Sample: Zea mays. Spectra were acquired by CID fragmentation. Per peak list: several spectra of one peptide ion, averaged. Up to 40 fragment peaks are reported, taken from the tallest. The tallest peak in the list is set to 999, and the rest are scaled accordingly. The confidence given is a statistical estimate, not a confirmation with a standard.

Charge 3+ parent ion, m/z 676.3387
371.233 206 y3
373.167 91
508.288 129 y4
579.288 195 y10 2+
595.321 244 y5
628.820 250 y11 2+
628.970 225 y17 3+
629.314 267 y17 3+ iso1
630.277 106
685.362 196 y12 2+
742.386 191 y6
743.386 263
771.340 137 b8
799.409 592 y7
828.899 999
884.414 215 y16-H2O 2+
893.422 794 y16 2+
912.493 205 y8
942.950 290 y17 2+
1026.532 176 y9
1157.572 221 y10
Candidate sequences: {"AAVEGN(+0.98)DLVMNLGFSHPVR": 0.99}
Chemical formula: C88H139N25O28S
Calculated mass: 2025.9942 Da
Intensity explained: 76%
Cleavages seen: 12 of 18
Stretches of unproven order: E4-D7, P17-R19